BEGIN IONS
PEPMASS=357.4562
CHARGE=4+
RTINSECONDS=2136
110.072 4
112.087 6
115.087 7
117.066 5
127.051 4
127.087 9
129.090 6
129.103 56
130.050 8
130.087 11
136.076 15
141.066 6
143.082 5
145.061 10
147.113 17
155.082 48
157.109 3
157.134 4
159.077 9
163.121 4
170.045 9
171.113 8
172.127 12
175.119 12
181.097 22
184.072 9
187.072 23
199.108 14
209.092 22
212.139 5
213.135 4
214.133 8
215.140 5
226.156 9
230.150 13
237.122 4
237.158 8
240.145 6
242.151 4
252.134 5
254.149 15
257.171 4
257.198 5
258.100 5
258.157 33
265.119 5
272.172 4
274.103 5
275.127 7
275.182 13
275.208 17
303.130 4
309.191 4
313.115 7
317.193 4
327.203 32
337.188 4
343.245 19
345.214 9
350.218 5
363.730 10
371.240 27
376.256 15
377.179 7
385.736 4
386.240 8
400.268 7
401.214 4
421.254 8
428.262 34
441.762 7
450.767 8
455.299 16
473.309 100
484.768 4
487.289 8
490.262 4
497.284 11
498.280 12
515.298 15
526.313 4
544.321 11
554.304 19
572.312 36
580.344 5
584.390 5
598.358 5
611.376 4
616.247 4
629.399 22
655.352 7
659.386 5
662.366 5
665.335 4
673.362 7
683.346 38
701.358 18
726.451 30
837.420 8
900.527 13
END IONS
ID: RTIGSGEPGVPTKK
Probability: 0.99
Molecular formula: C61H107N19O20 | Calculated mass: 1425.7940 Da | Precursor error: +1.2 ppm | Intensity explained: 70% | Bonds covered: 11 of 13 | Protein's organism: Homo sapiens | Observed mass: 1425.796 Da
Fragment annotation: 147.11 is y1+ +K, 275.21 is y2+ +K, 376.26 is y3+ +T, 473.31 is y4+ +P, 237.16 is y4++, 629.40 is y6+ +GV, 726.45 is y7+ +P, 363.73 is y7++, 258.16 is b2+ +RT, 371.24 is b3+ +I, 428.26 is b4+ +G, 515.30 is b5+ +S, 572.31 is b6+ +G, 701.36 is b7+ +E, 129.10 is y1-H2O+, 130.09 is y1-NH3+, 257.20 is y2-H2O+, 455.30 is y4-H2O+, 240.15 is b2-H2O+, 497.28 is b5-H2O+, 554.30 is b6-H2O+, 683.35 is b7-H2O+, 837.42 is b9-H2O+, 343.25 is a3+, 400.27 is a4+, 544.32 is a6+, 673.36 is a7+, 117.07 is internal GS-CO, 127.05 is internal GS-H2O, 127.09 is internal PG-CO, 145.06 is internal GS, 155.08 is internal PG, 159.08 is internal GE-CO, 171.11 is internal IG, 181.10 is internal PT-H2O, 187.07 is internal GE, 199.11 is internal PT, 212.14 is internal TK-H2O, 215.14 is internal TI, 230.15 is internal TK, 254.15 is internal PGV, 274.10 is internal SGE, 309.19 is internal PTK-H2O, 327.20 is internal PTK, 580.34 is internal PGVPTK, 112.09 is immonium R-NH3

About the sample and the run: Species of origin: Homo sapiens. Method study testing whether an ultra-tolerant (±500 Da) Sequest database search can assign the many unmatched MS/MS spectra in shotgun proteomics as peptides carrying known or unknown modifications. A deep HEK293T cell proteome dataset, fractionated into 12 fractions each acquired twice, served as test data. Conditions of this sample: strain: HEK293T; material: cells; method: Q Exactive, data-dependent MS/MS. Digestion was done with trypsin. How were the ions fragmented? By HCD.